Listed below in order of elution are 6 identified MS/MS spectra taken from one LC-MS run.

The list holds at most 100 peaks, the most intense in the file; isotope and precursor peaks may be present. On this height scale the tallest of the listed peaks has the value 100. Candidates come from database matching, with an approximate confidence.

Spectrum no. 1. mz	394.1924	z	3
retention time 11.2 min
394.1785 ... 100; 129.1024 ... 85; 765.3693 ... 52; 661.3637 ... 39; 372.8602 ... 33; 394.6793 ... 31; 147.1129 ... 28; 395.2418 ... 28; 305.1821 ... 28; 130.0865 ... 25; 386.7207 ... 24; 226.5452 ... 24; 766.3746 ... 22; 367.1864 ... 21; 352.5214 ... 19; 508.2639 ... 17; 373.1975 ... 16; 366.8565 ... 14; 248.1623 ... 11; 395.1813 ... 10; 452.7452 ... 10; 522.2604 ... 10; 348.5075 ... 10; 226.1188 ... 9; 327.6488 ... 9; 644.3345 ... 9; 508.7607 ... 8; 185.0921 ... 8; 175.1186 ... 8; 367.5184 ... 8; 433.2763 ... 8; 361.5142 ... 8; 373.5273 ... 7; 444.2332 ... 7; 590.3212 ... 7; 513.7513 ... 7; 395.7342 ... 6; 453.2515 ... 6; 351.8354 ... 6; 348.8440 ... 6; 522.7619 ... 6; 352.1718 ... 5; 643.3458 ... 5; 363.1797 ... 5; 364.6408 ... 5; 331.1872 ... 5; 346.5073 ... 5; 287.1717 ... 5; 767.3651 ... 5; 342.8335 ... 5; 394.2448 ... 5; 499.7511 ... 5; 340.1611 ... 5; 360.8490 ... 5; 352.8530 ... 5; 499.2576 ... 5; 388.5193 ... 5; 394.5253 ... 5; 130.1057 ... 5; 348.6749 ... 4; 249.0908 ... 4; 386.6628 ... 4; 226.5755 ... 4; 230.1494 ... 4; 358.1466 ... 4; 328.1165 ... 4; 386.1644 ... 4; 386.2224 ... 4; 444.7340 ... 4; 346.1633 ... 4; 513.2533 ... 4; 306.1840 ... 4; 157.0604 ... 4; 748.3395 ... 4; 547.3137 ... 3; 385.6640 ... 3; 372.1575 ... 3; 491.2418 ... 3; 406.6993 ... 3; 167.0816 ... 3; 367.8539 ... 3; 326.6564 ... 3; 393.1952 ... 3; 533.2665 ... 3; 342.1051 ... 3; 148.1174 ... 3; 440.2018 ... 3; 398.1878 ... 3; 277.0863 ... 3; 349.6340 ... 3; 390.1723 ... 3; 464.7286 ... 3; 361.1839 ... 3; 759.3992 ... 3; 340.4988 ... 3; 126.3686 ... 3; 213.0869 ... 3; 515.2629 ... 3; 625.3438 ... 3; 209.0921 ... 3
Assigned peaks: y1 (147.1129), y2 (248.1623), y3 (305.1821), y4 (433.2763), y5 (547.3137), y6 (661.3637), y6²⁺ (331.1872), y8²⁺ (452.7452), b2 (277.0863), y1-H2O (129.1024), y1-NH3 (130.0865), y2-H2O (230.1494), y3-H2O (287.1717), y6-H2O (643.3458), y6-NH3 (644.3345), y7-H2O²⁺ (386.2224), y7-NH3²⁺ (386.7207), y8-NH3²⁺ (444.2332), y9-H2O²⁺ (508.2639), b2-CH4SO (213.0869), b3-CH4SO (328.1165), a2 (249.0908), parent-CH4SO³⁺ (372.8602), parent-NH3³⁺ (388.5193), y1-H2O isotope (130.1057), y1 isotope (148.1174), y3 isotope (306.1840), parent-CH4SO³⁺ isotope (373.1975), y8-NH3²⁺ isotope (444.7340), y8²⁺ isotope (453.2515), y9-H2O²⁺ isotope (508.7607)
Proposed sequence: M(ox)EDKNNKGTK, secure, 99%
Modified residues: oxidation on M1
Backbone bonds with an ion: 7 of 9
Taxon: Fervidobacterium pennivorans

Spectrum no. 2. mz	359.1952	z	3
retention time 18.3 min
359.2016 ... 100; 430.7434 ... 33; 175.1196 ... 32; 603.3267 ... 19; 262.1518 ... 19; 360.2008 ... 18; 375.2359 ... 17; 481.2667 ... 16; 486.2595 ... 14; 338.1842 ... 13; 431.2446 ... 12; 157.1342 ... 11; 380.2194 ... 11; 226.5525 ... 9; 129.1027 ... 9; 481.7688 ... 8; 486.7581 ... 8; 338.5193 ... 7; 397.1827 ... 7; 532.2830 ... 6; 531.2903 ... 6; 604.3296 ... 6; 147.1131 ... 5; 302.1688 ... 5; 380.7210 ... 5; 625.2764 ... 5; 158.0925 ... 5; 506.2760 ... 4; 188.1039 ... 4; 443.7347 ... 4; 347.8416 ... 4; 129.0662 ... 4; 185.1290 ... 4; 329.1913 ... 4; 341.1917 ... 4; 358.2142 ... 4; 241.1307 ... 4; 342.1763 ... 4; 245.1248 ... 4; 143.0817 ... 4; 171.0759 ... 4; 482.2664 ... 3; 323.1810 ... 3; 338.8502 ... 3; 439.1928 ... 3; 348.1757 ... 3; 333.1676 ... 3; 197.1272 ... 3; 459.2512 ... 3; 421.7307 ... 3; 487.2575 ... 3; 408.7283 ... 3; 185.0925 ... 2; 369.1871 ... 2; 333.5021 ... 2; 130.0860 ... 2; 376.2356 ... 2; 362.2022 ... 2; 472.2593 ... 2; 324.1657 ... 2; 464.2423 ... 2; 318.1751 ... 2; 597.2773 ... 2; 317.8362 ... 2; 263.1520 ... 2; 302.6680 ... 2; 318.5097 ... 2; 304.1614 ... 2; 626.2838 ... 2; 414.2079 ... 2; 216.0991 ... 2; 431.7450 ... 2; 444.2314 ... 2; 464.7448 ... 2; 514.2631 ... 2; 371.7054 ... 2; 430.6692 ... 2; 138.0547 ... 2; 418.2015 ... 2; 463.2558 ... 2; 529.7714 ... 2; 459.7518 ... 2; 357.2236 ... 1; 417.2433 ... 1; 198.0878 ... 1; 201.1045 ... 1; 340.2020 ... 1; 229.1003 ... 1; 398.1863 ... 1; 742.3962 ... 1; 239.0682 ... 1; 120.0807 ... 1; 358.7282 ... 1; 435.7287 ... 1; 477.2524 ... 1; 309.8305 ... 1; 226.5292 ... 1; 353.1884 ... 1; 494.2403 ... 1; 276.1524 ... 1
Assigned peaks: y1 (175.1196), y2 (262.1518), y3 (375.2359), y4 (506.2760), y5 (603.3267), y5²⁺ (302.1688), y6²⁺ (380.2194), y7²⁺ (430.7434), y8²⁺ (481.2667), b2 (216.0991), y1-NH3 (158.0925), y2-NH3 (245.1248), y3-H2O (357.2236), y6-NH3²⁺ (371.7054), y8-H2O²⁺ (472.2593), b2-H2O (198.0878), a2 (188.1039), parent-H2O³⁺ (353.1884), int. PM-CO (201.1045), int. PM (229.1003), y5²⁺ isotope (302.6680), y3 isotope (376.2356), y6²⁺ isotope (380.7210), y7²⁺ isotope (431.2446), y7²⁺ 2nd isotope (431.7450), y8²⁺ isotope (481.7688), y8²⁺ 2nd isotope (482.2664), y5 isotope (604.3296)
Proposed sequence: NTTRPMLSR, secure, 99%
Modified residues: none
Backbone bonds with an ion: 8 of 8
Taxon: Fervidobacterium pennivorans

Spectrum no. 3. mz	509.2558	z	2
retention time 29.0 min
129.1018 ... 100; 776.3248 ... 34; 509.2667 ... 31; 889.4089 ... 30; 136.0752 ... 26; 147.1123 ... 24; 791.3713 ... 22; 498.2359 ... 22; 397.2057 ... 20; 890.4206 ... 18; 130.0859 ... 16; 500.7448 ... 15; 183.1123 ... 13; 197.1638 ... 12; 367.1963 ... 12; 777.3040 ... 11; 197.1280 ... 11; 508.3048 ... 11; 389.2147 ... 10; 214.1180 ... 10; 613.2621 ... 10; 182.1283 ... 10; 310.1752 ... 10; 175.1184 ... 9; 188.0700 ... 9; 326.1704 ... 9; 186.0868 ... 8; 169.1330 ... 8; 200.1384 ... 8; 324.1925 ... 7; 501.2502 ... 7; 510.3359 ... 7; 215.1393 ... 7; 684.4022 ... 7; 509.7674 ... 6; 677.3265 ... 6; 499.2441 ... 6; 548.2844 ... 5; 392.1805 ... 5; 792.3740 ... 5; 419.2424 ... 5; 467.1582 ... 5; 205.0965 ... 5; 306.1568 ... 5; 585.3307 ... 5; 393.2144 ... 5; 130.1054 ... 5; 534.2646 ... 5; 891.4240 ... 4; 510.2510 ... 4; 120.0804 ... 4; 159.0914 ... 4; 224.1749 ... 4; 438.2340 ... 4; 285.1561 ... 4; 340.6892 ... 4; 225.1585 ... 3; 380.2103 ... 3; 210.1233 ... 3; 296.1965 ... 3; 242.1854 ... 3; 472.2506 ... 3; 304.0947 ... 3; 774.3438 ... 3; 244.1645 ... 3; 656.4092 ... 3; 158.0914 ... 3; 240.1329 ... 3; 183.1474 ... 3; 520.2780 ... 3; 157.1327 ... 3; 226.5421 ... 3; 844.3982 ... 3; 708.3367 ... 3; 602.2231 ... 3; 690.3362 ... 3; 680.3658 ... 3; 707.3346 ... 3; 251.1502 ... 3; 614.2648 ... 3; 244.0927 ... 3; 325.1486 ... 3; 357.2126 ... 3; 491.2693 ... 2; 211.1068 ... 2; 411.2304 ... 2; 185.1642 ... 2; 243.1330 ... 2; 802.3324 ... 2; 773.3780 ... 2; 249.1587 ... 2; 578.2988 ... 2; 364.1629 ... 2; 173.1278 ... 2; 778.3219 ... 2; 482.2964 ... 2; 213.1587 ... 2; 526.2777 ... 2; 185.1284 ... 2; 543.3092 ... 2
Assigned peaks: y1 (147.1123), y2 (310.1752), y3 (367.1963), y4 (498.2359), y5 (613.2621), y6 (776.3248), y7 (889.4089), b2 (242.1854), b4 (520.2780), b6 (708.3367), y1-H2O (129.1018), y1-NH3 (130.0859), b2-H2O (224.1749), b2-NH3 (225.1585), parent-NH3²⁺ (500.7448), int. DMG (304.0947), int. LYD (392.1805), int. YDMG (467.1582), immonium Y (136.0752), y1-H2O isotope (130.1054), y4 isotope (499.2441), parent-NH3²⁺ isotope (501.2502), y5 isotope (614.2648)
Proposed sequence: KLYDMGYK, secure, 99%
Modified residues: none
Backbone bonds with an ion: 7 of 7
Taxon: Fervidobacterium pennivorans

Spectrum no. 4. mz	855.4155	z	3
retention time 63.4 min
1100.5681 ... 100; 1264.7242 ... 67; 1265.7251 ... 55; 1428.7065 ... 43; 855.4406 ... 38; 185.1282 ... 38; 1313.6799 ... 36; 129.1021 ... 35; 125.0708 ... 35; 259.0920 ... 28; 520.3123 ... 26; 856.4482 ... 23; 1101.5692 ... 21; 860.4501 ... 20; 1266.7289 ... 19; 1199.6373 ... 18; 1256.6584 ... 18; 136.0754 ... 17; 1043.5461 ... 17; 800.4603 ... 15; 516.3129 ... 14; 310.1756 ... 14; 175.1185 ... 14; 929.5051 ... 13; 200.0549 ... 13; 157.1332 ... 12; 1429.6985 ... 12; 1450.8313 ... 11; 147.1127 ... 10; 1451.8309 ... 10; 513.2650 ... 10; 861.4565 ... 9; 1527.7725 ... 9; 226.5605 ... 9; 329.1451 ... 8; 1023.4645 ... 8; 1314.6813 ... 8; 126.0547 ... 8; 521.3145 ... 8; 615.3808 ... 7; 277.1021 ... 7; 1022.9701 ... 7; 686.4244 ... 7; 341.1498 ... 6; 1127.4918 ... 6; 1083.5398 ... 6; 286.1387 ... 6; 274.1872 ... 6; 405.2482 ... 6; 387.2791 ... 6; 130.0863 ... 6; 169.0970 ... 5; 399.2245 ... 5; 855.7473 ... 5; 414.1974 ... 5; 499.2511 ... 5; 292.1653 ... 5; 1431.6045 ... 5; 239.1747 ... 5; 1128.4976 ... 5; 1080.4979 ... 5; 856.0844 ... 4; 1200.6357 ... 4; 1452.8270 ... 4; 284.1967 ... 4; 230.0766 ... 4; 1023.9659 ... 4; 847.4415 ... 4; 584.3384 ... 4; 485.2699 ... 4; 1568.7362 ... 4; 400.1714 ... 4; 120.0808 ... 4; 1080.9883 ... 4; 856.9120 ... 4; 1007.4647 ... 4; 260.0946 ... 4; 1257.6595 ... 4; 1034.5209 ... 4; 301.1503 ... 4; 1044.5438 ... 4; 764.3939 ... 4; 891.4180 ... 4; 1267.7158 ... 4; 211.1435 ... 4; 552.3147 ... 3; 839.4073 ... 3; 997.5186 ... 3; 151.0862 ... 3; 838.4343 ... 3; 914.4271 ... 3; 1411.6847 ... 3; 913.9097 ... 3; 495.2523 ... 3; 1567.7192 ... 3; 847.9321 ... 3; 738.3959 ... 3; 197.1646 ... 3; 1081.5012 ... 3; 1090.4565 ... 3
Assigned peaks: y1 (147.1127), y2 (310.1756), y4 (520.3123), y8 (860.4501), y18²⁺ (1080.4979), b2 (292.1653), b3 (405.2482), b4 (552.3147), b5 (738.3959), b12 (1567.7192), b17²⁺ (1022.9701), y1-H2O (129.1021), y1-NH3 (130.0863), immonium F (120.0808), immonium Y (136.0754), y4 isotope (521.3145), y8 isotope (861.4565), b17²⁺ isotope (1023.4645), b17²⁺ 2nd isotope (1023.9659)
Proposed sequence: KYIFWNTDNFTHHPGADPLYK, secure, 99%
Modified residues: none
Backbone bonds with an ion: 9 of 20
Taxon: Fervidobacterium pennivorans

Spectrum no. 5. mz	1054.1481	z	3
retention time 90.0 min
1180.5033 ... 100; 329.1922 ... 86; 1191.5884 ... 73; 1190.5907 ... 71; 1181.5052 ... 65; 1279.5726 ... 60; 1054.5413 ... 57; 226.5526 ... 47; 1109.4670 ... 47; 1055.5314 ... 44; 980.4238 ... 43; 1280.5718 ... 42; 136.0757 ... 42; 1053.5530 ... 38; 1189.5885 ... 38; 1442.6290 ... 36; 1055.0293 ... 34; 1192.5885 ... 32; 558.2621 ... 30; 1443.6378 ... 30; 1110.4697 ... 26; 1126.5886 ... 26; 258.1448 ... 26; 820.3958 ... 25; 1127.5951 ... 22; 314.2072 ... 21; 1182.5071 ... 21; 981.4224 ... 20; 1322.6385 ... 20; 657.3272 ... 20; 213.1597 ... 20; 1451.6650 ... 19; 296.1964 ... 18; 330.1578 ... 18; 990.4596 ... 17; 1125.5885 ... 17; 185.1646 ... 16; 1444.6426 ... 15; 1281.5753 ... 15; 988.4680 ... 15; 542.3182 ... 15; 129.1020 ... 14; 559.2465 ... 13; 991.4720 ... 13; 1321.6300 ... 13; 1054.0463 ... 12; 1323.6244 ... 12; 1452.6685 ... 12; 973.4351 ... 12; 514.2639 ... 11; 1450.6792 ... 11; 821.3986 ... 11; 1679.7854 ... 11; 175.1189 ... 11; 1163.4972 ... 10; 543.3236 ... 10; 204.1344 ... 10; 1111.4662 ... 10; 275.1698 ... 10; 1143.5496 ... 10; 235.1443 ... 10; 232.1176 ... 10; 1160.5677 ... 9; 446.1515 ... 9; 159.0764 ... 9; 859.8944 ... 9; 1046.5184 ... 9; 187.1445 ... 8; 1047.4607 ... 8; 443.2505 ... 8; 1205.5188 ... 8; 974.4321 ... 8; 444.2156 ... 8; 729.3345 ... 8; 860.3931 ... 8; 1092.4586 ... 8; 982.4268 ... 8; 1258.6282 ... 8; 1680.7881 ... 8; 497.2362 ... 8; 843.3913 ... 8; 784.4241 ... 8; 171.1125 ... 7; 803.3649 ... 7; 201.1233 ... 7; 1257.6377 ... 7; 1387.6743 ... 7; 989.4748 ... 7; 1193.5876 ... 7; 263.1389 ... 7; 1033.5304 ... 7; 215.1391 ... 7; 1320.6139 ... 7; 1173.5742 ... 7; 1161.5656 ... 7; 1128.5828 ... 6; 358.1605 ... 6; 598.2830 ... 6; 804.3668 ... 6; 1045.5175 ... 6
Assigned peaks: y1 (175.1189), y3 (329.1922), y4 (444.2156), y5 (558.2621), y6 (657.3272), y7 (820.3958), y8 (980.4238), y9 (1109.4670), y10 (1180.5033), y11 (1279.5726), y12 (1442.6290), b2 (159.0764), b3 (258.1448), b6 (514.2639), b9 (843.3913), b10 (990.4596), b12 (1160.5677), y7-NH3 (803.3649), b6-NH3 (497.2362), b7-NH3 (598.2830), b10-NH3 (973.4351), b12-NH3 (1143.5496), int. AV (171.1125), int. LS (201.1233), int. YV-CO (235.1443), int. YV (263.1389), int. SEDN (446.1515), immonium Y (136.0757), y7-NH3 isotope (804.3668), y7 isotope (821.3986), b10-NH3 isotope (974.4321), y8 isotope (981.4224), y8 2nd isotope (982.4268), y9 isotope (1110.4697), y9 2nd isotope (1111.4662), b12 isotope (1161.5656), y10 isotope (1181.5052), y10 2nd isotope (1182.5071), y11 isotope (1280.5718), y11 2nd isotope (1281.5753), y12 isotope (1443.6378), y12 2nd isotope (1444.6426)
Proposed sequence: SAVANATNNFGLSEDNLYVAEC(cam)YVNDGPR, secure, 99%
Modified residues: carbamidomethylation on C22
Backbone bonds with an ion: 17 of 28
Taxon: Fervidobacterium pennivorans

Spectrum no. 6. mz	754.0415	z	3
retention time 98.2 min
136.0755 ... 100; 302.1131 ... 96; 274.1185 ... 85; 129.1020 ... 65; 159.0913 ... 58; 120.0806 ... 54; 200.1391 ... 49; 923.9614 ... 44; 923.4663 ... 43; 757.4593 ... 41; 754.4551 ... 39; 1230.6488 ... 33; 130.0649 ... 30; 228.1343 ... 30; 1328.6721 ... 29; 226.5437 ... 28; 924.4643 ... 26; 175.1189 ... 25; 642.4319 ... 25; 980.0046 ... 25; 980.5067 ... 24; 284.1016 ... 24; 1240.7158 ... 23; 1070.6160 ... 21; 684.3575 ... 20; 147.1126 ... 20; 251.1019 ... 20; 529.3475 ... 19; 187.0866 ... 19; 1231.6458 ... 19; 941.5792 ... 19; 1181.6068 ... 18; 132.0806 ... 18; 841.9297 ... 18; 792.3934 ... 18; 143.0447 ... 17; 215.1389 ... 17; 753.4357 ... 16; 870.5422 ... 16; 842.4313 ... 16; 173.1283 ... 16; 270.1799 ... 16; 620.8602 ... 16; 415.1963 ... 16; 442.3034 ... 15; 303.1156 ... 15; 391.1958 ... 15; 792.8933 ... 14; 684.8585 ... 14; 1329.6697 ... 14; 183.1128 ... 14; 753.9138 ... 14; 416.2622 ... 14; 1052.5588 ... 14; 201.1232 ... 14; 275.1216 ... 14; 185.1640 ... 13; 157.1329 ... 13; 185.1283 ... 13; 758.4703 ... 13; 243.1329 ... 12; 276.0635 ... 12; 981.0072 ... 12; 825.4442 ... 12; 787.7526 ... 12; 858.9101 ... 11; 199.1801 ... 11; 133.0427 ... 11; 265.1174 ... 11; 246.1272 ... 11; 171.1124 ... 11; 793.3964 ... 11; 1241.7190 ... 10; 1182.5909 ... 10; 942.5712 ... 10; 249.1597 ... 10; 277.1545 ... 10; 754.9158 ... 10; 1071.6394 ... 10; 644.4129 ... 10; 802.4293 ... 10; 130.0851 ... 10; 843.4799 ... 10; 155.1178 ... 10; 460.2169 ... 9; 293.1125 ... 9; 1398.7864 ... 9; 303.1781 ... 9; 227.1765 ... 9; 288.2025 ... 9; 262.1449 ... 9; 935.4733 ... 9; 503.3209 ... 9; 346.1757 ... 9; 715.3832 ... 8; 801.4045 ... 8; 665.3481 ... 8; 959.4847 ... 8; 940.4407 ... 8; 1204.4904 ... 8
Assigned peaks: y1 (175.1189), y2 (303.1781), y3 (416.2622), y4 (529.3475), y5 (642.4319), y6 (757.4593), y7 (870.5422), y8 (941.5792), y9 (1070.6160), y10 (1230.6488), y11²⁺ (684.3575), y13²⁺ (792.3934), y14²⁺ (841.9297), y15²⁺ (923.4663), y16²⁺ (980.0046), b2 (302.1131), b3 (415.1963), b2-H2O (284.1016), a2 (274.1185), int. AI-CO (157.1329), int. VT-CO (173.1283), int. VT-H2O (183.1128), int. AI (185.1283), int. II-CO (199.1801), int. VT (201.1232), int. II (227.1765), int. IY-CO (249.1597), int. IY (277.1545), immonium C(cam) (133.0427), immonium Y (136.0755), immonium W (159.0913), a2 isotope (275.1216), b2 isotope (303.1156), y11²⁺ isotope (684.8585), y13²⁺ isotope (792.8933), y13²⁺ 2nd isotope (793.3964), y14²⁺ isotope (842.4313), y15²⁺ isotope (923.9614), y15²⁺ 2nd isotope (924.4643), y16²⁺ isotope (980.5067), y16²⁺ 2nd isotope (981.0072), y10 isotope (1231.6458)
Proposed sequence: DWIYVTDHC(cam)EAIDIILQR, secure, 99%
Modified residues: carbamidomethylation on C9
Backbone bonds with an ion: 15 of 17
Taxon: Fervidobacterium pennivorans

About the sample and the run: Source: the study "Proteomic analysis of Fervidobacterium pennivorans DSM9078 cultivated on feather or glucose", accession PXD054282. The specimen is from Fervidobacterium pennivorans DSM 9078. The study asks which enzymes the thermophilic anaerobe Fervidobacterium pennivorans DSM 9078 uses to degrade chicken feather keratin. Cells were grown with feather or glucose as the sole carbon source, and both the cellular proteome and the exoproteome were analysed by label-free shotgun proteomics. Experimental condition: strain: DSM 9078; genome: CP003260. The digestion used trypsin. The experiment used Orbitrap Exploris 480 as its mass spectrometer.